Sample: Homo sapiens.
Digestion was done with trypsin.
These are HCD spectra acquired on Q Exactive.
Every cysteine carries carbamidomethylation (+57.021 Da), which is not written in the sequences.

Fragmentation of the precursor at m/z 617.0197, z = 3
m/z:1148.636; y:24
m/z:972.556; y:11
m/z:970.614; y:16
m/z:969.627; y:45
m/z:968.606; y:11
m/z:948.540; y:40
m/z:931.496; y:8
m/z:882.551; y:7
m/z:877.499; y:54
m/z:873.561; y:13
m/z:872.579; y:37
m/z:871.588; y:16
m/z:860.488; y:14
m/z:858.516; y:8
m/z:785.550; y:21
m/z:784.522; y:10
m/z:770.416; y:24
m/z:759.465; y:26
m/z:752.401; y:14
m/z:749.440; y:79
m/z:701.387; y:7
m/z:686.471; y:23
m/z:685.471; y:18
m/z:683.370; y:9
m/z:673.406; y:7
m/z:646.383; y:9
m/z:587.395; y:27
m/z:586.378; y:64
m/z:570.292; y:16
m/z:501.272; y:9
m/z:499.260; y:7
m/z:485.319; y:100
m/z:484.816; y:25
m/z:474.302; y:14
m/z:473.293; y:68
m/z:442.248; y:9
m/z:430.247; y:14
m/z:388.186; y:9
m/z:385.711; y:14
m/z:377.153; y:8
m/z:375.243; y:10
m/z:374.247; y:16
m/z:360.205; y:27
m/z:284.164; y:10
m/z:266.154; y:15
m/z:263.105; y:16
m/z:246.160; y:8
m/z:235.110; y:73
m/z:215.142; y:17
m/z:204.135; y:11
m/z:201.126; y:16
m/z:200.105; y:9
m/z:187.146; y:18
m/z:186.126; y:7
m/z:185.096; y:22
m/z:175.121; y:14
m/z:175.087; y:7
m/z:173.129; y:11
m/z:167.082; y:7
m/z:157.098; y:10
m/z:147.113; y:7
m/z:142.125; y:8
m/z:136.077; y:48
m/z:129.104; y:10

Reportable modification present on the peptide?
Negative.

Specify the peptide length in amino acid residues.
18 residues long.

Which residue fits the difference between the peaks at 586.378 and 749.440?
Delta = 163.062; match: tyrosine (Y) (residue mass 163.063).

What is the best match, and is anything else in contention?
* ITGSAASISLAQYLINAR	secure

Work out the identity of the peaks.
y1 (175.121) | y2 (246.160) | y3 (360.205) | y4 (473.293) | y5 (586.378) | y6 (749.440) | y7 (877.499) | y8 (948.540) | b2 (215.142) | b6 (501.272) | b8 (701.387) | b11 (972.556) | y7-NH3 (860.488) | y8-NH3 (931.496) | b7-H2O (570.292) | b8-H2O (683.370) | b9-H2O (770.416) | a2 (187.146) | Y immonium (136.077)

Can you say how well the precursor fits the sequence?
The mass error is +14.5 ppm, as the calculated m/z is 617.0108.

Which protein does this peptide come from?
Poly(rC)-binding protein 1 (PCBP1, Q15365), residues 329 to 346.

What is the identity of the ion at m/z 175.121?
That's y1 at m/z 175.121, in other words the last residue (R), charge 1+.